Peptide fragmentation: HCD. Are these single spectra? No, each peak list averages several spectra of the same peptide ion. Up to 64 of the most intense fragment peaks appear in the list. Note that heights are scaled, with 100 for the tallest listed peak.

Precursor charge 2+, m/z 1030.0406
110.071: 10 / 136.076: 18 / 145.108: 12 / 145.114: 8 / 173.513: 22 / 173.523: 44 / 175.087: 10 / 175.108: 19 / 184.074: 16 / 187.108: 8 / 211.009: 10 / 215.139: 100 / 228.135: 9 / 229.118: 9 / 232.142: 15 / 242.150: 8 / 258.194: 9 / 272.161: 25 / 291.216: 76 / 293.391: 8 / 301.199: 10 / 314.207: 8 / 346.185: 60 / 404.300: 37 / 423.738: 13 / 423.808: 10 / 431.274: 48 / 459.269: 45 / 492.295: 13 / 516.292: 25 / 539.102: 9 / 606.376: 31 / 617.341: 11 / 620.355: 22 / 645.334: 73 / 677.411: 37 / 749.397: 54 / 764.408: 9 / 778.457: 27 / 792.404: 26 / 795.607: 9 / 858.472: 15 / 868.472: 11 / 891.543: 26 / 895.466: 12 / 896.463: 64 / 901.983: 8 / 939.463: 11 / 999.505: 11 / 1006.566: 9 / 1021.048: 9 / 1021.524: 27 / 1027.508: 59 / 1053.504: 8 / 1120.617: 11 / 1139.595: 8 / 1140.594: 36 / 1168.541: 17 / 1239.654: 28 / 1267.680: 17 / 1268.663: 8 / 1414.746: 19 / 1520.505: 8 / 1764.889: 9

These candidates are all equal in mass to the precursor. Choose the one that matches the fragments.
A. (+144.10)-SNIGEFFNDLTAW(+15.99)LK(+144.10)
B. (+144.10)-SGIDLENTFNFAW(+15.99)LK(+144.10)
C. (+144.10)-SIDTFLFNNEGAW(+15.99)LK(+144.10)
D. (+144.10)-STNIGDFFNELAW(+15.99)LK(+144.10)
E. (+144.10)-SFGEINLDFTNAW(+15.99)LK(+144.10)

A, peptide (+144.10)-SNIGEFFNDLTAW(+15.99)LK(+144.10). Counting the matched b and y ions gives 19 for A, 5 for B, 5 for C, 6 for D and 8 for E.

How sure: 99%
Fragment matches: 215.139: LT internal, 291.216: y1, 645.334: b5, 346.185: b2, 431.274: a3, 459.269: b3, 677.411: y4, 404.300: y2, 606.376: y3, 1021.524: p-NH3^2+, 778.457: y5, 891.543: y6, 792.404: b6, 516.292: b4, 1414.746: y10, 1168.541: b9, 1267.680: y9, 232.142: b1, 145.108: cleaved tag, 1120.617: y8, 617.341: a5, 939.463: b7, 764.408: a6, 1021.048: p-H2O^2+, 228.135: NI internal, 1006.566: y7, 229.118: DL internal, 1268.663: y9 iso1, 1053.504: b8